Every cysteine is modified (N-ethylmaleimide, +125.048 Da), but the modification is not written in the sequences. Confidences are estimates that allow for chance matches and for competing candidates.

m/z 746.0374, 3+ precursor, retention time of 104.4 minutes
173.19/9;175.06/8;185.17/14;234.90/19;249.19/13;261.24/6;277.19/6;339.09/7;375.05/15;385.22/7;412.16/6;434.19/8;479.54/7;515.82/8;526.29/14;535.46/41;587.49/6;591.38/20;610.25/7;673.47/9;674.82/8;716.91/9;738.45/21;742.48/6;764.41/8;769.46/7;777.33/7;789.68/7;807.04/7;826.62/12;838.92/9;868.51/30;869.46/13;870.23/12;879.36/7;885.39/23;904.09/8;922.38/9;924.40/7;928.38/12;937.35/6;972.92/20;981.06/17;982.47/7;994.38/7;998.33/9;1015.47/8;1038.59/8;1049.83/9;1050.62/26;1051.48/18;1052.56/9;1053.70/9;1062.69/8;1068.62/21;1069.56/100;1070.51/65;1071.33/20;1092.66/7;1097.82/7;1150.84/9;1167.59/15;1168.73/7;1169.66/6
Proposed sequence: KPVTDCVISVPSFFTDAER
Posterior probability: 99%
Other candidates: none in contention
Mass error: +1.0 ppm
Cleavages seen: 9 of 18
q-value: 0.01
Neutral mass: 2235.090 Da
Ions assigned:
| m/z | ion |
|---|---|
| 175.06 | y1 |
| 375.05 | y3 |
| 385.22 | b6^2 |
| 535.46 | y9^2 |
| 591.38 | y5 |
| 738.45 | y6 |
| 769.46 | b6 |
| 868.51 | b7 |
| 869.46 | b7 13C |
| 885.39 | y7 |
| 1050.62 | b9-H2O |
| 1051.48 | b9-H2O 13C |
| 1068.62 | b9 |
| 1069.56 | y9 |
| 1070.51 | y9 13C |
| 1167.59 | b10 |

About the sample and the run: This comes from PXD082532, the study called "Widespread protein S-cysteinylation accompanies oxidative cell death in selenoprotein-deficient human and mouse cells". Organisms in this study: Homo sapiens and Mus musculus. Experimental condition: extract: in-gel tryptic digest. Proteins were cut into peptides with trypsin. The spectra come from Orbitrap Fusion Lumos, and fragmentation was by HCD. Low-resolution MS/MS; allow 0.5 m/z on fragment masses.